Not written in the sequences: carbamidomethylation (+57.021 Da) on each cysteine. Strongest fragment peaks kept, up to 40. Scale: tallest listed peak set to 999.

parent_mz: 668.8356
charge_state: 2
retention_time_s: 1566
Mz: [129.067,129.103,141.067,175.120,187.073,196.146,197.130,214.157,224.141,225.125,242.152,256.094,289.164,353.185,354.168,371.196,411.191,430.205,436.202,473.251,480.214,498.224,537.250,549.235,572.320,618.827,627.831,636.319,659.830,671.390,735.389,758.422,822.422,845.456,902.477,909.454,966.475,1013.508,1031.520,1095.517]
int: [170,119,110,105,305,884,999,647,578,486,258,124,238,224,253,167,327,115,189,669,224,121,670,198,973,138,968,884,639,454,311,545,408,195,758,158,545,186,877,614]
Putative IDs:
#1 QLEGSSVVTM(ox)GGR - 0.99
PTMs: oxidation on M10; Molecular formula: C53H93N17O21S; Calculated monoisotopic mass: 1335.6453 Da; Precursor mass error: +8.5 ppm; Bond coverage: 10 of 12; Organism: Homo sapiens; Residues the ladder does not order: Q1-L2
Peak assignments: y_1+ (175.120) | internal-EG (187.073) | a_2+ (214.157) | b_2-H2O+ (224.141) | b_2-NH3+ (225.125) | b_2+ (242.152) | y_3+ (289.164) | b_3-H2O+ (353.185) | b_3-NH3+ (354.168) | b_3+ (371.196) | b_4-NH3+ (411.191) | y_4+ (436.202) | y_5-CH4SO+ (473.251) | b_5-NH3+ (498.224) | y_5+ (537.250) | y_6-CH4SO+ (572.320) | y_6+ (636.319) | parent-H2O++ (659.830) | y_7-CH4SO+ (671.390) | y_7+ (735.389) | y_8-CH4SO+ (758.422) | y_8+ (822.422) | y_9-CH4SO+ (845.456) | y_10-CH4SO+ (902.477) | y_9+ (909.454) | y_10+ (966.475) | y_11-CH4SO+ (1031.520) | y_11+ (1095.517)

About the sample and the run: In terms of species, the sample is from Homo sapiens. Precursors were fragmented using HCD.